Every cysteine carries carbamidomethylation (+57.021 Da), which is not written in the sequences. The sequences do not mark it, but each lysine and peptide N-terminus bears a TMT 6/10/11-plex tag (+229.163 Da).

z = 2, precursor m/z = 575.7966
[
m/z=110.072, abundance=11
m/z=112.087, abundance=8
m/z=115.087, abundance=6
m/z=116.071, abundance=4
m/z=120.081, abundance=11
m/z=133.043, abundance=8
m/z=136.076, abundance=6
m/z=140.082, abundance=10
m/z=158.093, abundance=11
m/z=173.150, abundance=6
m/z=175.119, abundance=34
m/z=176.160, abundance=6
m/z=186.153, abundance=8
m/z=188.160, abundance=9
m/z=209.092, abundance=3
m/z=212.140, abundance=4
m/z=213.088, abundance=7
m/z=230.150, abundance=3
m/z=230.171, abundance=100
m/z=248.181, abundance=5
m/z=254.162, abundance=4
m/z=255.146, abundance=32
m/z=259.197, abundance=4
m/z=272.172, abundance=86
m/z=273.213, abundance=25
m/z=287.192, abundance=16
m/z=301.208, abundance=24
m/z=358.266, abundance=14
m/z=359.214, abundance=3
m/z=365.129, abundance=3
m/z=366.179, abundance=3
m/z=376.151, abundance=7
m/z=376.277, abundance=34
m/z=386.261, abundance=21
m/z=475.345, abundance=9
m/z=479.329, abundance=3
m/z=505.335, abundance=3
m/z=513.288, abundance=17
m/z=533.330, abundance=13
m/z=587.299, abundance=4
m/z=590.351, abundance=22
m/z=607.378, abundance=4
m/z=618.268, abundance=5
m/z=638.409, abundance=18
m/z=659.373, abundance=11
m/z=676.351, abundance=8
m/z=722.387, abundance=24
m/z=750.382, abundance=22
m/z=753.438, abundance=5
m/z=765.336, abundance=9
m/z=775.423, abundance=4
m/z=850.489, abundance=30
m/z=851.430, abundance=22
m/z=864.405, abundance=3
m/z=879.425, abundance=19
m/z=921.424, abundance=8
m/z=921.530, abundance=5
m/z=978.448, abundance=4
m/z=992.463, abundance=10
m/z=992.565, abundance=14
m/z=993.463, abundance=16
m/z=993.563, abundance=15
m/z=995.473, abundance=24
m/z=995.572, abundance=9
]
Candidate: GVFGCEPR
Estimated confidence: confident, 99%
Modified residues: only the fixed ones; Calculated monoisotopic mass: 1149.5804 Da; Error: -1.5 ppm; Matched intensity: 55%; Backbone bonds with an ion: 7 of 7; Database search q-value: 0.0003; Taxon: Saccharomyces cerevisiae; Order not shown by the fragments: none
Ion assignments:
mz,ion
175.119,y1 +R
272.172,y2 +P
618.268,y5 +GCE
765.336,y6 +F
864.405,y7 +V
287.192,b1 +G
386.261,b2 +V
533.330,b3 +F
590.351,b4 +G
750.382,b5 +C
879.425,b6 +E
158.093,y1-NH3
254.162,y2-H2O
255.146,y2-NH3
259.197,a1
358.266,a2
505.335,a3
722.387,a5
851.430,a6
365.129,FGC internal
112.087,imm R-NH3
120.081,imm F
133.043,imm C(cam)
230.171,tag ion

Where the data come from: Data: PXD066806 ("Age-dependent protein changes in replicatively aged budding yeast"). Organism: Saccharomyces cerevisiae. Sample details: strain: BY4743 (diploid); material: isolated nuclei. The protease used was trypsin. Instrument of acquisition: Q Exactive.